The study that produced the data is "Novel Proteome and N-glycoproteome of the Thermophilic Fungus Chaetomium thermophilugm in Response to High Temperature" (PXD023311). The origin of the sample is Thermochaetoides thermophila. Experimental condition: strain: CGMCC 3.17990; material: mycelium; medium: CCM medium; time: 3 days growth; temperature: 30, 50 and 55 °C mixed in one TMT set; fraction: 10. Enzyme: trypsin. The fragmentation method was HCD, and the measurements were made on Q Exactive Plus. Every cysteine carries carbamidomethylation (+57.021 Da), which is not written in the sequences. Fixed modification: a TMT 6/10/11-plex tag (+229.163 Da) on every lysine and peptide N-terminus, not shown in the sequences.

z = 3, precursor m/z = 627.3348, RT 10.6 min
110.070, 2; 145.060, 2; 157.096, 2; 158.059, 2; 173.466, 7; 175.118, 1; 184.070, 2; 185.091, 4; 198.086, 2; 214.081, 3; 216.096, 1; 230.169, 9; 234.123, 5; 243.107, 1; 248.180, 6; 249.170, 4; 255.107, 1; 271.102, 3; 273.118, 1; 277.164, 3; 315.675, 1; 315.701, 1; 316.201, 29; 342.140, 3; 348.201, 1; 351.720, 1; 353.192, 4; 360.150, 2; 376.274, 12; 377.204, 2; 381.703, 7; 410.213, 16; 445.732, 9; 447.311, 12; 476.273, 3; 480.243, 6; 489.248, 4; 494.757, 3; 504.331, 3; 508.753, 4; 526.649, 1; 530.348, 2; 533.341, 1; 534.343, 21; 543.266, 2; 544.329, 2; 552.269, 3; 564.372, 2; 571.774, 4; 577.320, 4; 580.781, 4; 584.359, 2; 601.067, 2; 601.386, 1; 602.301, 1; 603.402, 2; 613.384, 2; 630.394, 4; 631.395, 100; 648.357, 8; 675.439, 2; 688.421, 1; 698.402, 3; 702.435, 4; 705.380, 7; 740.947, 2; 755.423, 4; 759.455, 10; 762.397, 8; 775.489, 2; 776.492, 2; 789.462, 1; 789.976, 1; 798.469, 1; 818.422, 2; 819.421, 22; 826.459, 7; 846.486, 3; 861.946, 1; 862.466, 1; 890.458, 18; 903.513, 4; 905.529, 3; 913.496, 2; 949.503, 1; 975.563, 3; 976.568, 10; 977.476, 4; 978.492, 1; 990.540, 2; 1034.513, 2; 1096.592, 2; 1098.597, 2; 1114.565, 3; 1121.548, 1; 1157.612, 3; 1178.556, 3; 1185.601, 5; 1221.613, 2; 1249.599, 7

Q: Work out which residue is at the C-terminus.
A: Lysine (K)

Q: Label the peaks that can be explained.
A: y1 = 376.27; y2 = 447.31; y3 = 534.34; y4 = 631.40; y4^2 = 316.20; y5 = 702.44; y5^2 = 351.72; y6 = 759.46; y7 = 846.49; y8 = 903.51; y9 = 990.54; b1 = 377.20; b2 = 476.27; b3 = 577.32; b4 = 648.36; b5 = 705.38; b6 = 762.40; b7 = 819.42; b8 = 890.46; b10 = 1034.51; b11 = 1121.55; b12 = 1178.56; b13 = 1249.60; y4-H2O = 613.38; y12-H2O = 1157.61; b4-CH4SO = 584.36; b6-CH4SO = 698.40; b7-CH4SO = 755.42; b8-CH4SO = 826.46; b9-CH4SO = 913.50; b12-CH4SO = 1114.57; b13-CH4SO = 1185.60; a8 = 862.47; a13 = 1221.61; int. SG = 145.06; int. PS-CO = 157.10; int. PS = 185.09; int. GAS-H2O = 198.09; int. GAS = 216.10; int. AGGG = 243.11; int. GGAS = 273.12; intact tag = 230.17

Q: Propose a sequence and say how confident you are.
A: M(ox)VTAGGGASGSGAPSAK
Confidence: 99%
Other candidates: nothing close